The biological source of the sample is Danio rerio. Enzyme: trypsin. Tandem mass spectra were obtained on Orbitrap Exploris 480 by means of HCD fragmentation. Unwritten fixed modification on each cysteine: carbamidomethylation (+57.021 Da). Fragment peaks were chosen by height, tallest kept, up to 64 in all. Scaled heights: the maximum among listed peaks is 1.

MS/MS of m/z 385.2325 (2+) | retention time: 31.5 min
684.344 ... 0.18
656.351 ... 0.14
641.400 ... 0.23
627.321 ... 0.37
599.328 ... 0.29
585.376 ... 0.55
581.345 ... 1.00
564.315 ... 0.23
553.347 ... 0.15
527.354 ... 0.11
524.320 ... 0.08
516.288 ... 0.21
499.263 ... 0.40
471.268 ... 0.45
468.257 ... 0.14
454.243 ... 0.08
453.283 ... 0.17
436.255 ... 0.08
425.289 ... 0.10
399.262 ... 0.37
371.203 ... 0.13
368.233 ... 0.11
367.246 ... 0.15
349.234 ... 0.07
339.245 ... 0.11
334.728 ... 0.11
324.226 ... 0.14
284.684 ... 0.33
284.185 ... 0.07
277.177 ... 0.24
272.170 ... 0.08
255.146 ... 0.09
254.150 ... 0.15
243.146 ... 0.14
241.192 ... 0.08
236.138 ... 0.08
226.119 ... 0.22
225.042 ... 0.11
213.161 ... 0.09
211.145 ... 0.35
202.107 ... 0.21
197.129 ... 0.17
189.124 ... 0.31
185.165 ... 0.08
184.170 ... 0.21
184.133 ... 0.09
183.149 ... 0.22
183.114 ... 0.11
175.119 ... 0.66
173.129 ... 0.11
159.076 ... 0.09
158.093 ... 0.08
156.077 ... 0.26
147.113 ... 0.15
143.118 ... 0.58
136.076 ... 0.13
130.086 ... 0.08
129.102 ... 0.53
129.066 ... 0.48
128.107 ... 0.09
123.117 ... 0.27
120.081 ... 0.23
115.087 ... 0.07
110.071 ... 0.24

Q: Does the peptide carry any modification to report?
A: Nope.

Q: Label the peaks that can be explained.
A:
y2	189.124
y4	399.262
y5	527.354
y6	641.400
b2	129.066
b4	371.203
b5	468.257
b6	581.345
b5-NH3^2+	226.119
b6-NH3	564.315
a6	553.347
internal-PLL	324.226
internal-NKPL	453.283

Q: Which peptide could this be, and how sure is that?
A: GANKPLLG
Assignment confidence: 98%

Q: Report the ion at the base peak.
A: The m/z 581.345 peak is b6, meaning the first 6 residues (GANKPL), charge 1+.

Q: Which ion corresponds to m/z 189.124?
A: The ion y2 gives the peak at m/z 189.124; it corresponds to the last 2 residues (LG), charge 1+.